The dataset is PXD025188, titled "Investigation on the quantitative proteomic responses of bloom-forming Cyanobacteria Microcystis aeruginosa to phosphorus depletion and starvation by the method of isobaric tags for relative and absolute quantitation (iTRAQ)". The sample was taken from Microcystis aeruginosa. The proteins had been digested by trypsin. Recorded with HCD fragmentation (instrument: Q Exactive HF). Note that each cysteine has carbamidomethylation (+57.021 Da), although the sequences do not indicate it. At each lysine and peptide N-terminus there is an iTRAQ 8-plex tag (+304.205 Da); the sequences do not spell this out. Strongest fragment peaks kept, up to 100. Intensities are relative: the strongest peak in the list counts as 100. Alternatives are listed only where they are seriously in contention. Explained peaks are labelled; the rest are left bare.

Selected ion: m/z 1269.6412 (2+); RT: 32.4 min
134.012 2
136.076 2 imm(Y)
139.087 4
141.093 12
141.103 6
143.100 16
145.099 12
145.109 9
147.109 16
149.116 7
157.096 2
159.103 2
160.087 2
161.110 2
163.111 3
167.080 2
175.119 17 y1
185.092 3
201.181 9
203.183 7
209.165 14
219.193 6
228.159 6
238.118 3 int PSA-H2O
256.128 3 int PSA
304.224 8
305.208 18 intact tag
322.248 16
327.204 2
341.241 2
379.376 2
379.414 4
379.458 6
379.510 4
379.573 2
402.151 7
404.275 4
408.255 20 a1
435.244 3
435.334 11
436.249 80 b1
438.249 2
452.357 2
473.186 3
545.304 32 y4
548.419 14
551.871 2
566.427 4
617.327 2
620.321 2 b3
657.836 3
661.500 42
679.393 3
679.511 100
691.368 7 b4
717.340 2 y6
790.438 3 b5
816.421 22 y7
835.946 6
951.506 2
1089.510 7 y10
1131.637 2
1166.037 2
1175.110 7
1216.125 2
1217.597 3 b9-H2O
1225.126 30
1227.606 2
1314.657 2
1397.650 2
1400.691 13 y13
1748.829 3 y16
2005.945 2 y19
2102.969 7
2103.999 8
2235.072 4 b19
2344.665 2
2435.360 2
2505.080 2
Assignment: MPSAVGYQPTLGTDVGDLQER, high
Bonds covered: 12 of 20
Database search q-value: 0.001
Protein: ATP synthase subunit beta (atpD, B0JFM7)
Position in protein: 281-301
Taxon: Microcystis aeruginosa
Measured neutral mass: 2537.268 Da